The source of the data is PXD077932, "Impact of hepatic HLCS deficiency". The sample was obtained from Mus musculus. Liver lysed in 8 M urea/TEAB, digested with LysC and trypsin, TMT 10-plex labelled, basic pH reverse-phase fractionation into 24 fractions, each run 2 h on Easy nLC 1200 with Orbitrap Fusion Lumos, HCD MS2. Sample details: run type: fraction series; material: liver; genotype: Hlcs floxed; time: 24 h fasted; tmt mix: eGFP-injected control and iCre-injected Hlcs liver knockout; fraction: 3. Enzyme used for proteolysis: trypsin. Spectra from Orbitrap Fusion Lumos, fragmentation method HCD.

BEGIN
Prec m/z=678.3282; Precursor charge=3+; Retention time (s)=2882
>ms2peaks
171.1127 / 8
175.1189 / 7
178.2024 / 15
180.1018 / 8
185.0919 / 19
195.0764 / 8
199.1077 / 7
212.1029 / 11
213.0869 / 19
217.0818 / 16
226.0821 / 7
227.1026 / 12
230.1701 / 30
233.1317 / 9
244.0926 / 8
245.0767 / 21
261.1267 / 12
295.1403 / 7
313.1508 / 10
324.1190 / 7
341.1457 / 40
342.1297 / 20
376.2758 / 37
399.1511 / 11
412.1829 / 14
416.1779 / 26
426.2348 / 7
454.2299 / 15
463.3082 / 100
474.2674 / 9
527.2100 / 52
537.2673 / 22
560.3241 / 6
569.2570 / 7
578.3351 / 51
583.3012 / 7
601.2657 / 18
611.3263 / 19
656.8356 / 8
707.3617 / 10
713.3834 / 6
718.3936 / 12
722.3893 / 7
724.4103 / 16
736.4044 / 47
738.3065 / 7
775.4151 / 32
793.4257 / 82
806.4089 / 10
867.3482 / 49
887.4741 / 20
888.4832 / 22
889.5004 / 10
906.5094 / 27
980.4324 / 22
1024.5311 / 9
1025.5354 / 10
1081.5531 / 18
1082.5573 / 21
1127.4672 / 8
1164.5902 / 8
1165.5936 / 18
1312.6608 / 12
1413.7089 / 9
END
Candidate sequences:
* DPEGQPGGELM[Oxidation]LGGTDSK[TMT6plex] (0.99)
Chemical formula: C81[13C]4H138N21[15N]O33S; Calculated mass: 2031.9622 Da; Error: +0.3 ppm; Share of listed intensity explained: 68%; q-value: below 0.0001; Measured neutral mass: 2031.963 Da; Order not shown by the fragments: D1-P2, P6-G8, G14-T15
Fragment annotation:
* 171.1127 = internal-LG
* 185.0919 = a2
* 195.0764 = b2-H2O
* 199.1077 = internal-PE-CO
* 212.1029 = internal-PGG
* 213.0869 = b2
* 217.0818 = internal-TD
* 226.0821 = internal-GGE-H2O
* 227.1026 = internal-PE
* 230.1701 = tag ion
* 233.1317 = internal-LM[Oxidation]-CO
* 244.0926 = internal-GGE
* 261.1267 = internal-LM[Oxidation]
* 324.1190 = b3-H2O
* 341.1457 = internal-PGGE
* 342.1297 = b3
* 376.2758 = y1
* 399.1511 = b4
* 412.1829 = internal-PEGQ
* 454.2299 = internal-PGGEL
* 463.3082 = y2
* 527.2100 = b5
* 560.3241 = y3-H2O
* 578.3351 = y3
* 601.2657 = internal-PGGELM[Oxidation]
* 718.3936 = y5-H2O
* 736.4044 = y5
* 738.3065 = b8
* 775.4151 = y6-H2O
* 793.4257 = y6
* 867.3482 = b9
* 906.5094 = y7
* 980.4324 = b10
* 1127.4672 = b11